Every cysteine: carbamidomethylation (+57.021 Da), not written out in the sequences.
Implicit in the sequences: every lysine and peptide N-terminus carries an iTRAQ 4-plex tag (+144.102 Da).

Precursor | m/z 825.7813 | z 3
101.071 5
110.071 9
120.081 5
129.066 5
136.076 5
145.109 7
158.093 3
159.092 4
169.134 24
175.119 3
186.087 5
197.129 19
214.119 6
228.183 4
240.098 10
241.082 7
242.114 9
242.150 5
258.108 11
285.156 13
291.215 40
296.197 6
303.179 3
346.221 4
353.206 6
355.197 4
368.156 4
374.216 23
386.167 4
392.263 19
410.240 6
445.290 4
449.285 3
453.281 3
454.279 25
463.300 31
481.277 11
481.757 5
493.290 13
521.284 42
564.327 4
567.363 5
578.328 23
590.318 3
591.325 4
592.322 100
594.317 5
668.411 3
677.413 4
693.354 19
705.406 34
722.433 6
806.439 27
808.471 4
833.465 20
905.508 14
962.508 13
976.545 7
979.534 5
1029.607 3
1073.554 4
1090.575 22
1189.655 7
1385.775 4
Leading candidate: ASAFALQEQPVVNAVIDDATK - 0.99
Theoretical neutral mass: 2474.3260 Da; Intensity explained: 82%; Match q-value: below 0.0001; Protein: Dihydrolipoyllysine-residue succinyltransferase component of 2-oxoglutarate dehydrogenase complex, mitochondrial (Dlst, Q9D2G2); Organism: Mus musculus; Precursor neutral mass: 2474.322 Da; Order not fixed by the main ion series: A1-S2, P10-V11, V12-N13
Peaks accounted for: 291.22 = y1, 392.26 = y2, 463.30 = y3, 578.33 = y4, 693.35 = y5, 806.44 = y6, 905.51 = y7, 976.55 = y8, 1189.66 = y10, 303.18 = b2, 374.22 = b3, 521.28 = b4, 592.32 = b5, 705.41 = b6, 833.47 = b7, 962.51 = b8, 1090.58 = b9, 445.29 = y3-H2O, 346.22 = a3, 493.29 = a4, 564.33 = a5, 677.41 = a6, 158.09 = int NA-CO, 169.13 = int PV-CO, 186.09 = int NA, 197.13 = int PV, 214.12 = int VN, 240.10 = int QE-H2O, 242.15 = int LQ, 258.11 = int QE, 285.16 = int VNA, 296.20 = int PVV, 368.16 = int QEQ-H2O, 386.17 = int QEQ, 410.24 = int PVVN, 481.28 = int PVVNA, 101.07 = imm(Q), 120.08 = imm(F), 145.11 = cleaved tag

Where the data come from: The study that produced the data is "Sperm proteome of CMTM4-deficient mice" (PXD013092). Species: Mus musculus. Sample details: material: sperm; itraq mix: Cmtm4 knockout and wild type. Peptides were produced with trypsin as the protease. Tandem mass spectra were obtained on Q Exactive.